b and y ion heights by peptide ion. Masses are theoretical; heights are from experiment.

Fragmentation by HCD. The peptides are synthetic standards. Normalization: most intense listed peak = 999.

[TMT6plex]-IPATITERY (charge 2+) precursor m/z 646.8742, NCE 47
182.081 <70> y1+
338.182 <310> y2+
343.254 <999> b1+
427.224 <20> y7++
440.307 <70> b2+
467.225 <70> y3+
511.344 <340> b3+
568.273 <80> y4+
612.392 <450> b4+
681.357 <60> y5+
725.476 <30> b5+
782.404 <50> y6+
826.524 <20> b6+
853.441 <50> y7+
950.494 <230> y8+

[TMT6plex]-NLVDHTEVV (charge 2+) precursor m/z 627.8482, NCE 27
217.155 <30> y2+
404.729 <110> b5++
447.245 <20> y4+
455.253 <220> b6++
457.297 <10> b2+
519.775 <999> b7++
556.366 <30> b3+
569.309 <889> b8++
584.304 <20> y5+
671.393 <100> b4+
808.451 <70> b5+
909.499 <20> b6+

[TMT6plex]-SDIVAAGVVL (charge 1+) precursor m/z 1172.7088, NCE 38
231.170 <10> y2+
317.202 <60> b1+
432.229 <999> b2+
545.313 <559> b3+
644.382 <500> b4+
715.419 <400> b5+
786.456 <190> b6+
843.477 <320> b7+
942.546 <80> b8+
1041.614 <10> b9+

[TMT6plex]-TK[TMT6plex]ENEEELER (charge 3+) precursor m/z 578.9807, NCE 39
175.119 <759> y1+
304.162 <70> y2+
331.218 <50> b1+
344.742 <40> b2++
409.263 <180> b3++
417.246 <190> y3+
466.284 <140> b4++
530.806 <160> b5++
546.288 <150> y4+
595.327 <460> b6++
659.848 <999> b7++
675.331 <90> y5+
702.862 <140> y9++
716.390 <310> b8++
780.911 <490> b9++
804.373 <50> y6+
918.416 <60> y7+

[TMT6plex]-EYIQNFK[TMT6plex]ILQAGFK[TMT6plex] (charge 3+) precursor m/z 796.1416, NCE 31
359.213 <187> b1+
376.276 <999> y1+
523.344 <187> y2+
580.366 <562> y3+
635.360 <125> b3+
651.403 <562> y4+
681.947 <125> y8++
691.398 <874> b7++
747.940 <874> b8++
755.482 <187> y9++
779.461 <500> y5+
804.482 <999> b9++
812.503 <125> y10++
868.511 <624> b10++
876.532 <187> y11++
892.545 <500> y6+
904.030 <437> b11++
932.540 <187> b12++
933.074 <125> y12++
1005.629 <187> y7+
1006.074 <187> b13++
1014.606 <187> y13++

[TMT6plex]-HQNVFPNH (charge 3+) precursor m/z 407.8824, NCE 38
156.077 <999> y1+
184.118 <220> b1++
248.147 <450> b2++
270.120 <220> y2+
305.169 <569> b3++
354.703 <90> b4++
367.172 <380> y3+
367.229 <989> b1+
495.288 <270> b2+
514.241 <80> y4+
609.331 <250> b3+
708.399 <80> b4+

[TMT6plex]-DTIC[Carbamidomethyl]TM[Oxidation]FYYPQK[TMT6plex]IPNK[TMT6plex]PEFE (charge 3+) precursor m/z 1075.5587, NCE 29
345.197 <261> b1+
446.245 <174> b2+
521.224 <87> y4+
559.329 <217> b3+
719.360 <130> b4+
780.464 <87> y9++
820.407 <87> b5+
878.482 <87> y5+
893.019 <782> y11++
967.443 <87> b6+
974.551 <217> y12++
992.525 <43> y6+
1012.007 <304> b12++
1056.083 <43> y13++
1068.549 <304> b13++
1089.578 <999> y7+
1114.511 <87> b7+
1129.617 <43> y14++
1202.662 <174> y8+
1277.574 <87> b8+
1440.638 <87> b9+
1785.031 <87> y11+

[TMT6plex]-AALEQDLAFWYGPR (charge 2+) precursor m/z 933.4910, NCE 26
175.119 <50> y1+
272.172 <50> y2+
301.207 <460> b1+
329.193 <170> y3+
372.244 <410> b2+
485.328 <440> b3+
492.257 <110> y4+
614.371 <420> b4+
678.336 <200> y5+
742.430 <140> b5+
825.404 <180> y6+
857.457 <999> b6+
896.441 <190> y7+
970.541 <200> b7+
1009.525 <919> y8+
1041.578 <280> b8+
1124.552 <170> y9+
1188.646 <340> b9+
1252.611 <320> y10+
1374.725 <160> b10+
1381.654 <360> y11+
1494.738 <240> y12+
1537.789 <160> b11+
1565.775 <350> y13+
1594.810 <60> b12+
1691.863 <40> b13+

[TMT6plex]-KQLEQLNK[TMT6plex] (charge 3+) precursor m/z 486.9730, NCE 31
243.666 <60> b2++
245.663 <20> y2++
300.208 <60> b3++
302.205 <20> y3++
364.729 <60> b4++
366.234 <10> y4++
376.276 <350> y1+
428.758 <20> b5++
485.300 <50> b6++
487.298 <999> y6++
490.319 <599> y2+
542.322 <20> b7++
551.327 <20> y7++
599.408 <250> b3+
603.403 <330> y3+
728.450 <190> b4+
731.461 <190> y4+
856.509 <90> b5+

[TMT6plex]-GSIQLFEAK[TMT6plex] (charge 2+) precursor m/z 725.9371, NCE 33
287.192 <200> b1+
374.224 <490> b2+
376.276 <629> y1+
447.313 <849> y2+
487.308 <579> b3+
539.329 <30> y7++
576.355 <490> y3+
615.366 <999> b4+
723.424 <869> y4+
728.450 <739> b5+
836.508 <539> y5+
875.519 <539> b6+
964.567 <549> y6+
1004.561 <709> b7+
1075.599 <360> b8+
1077.651 <210> y7+
1164.683 <140> y8+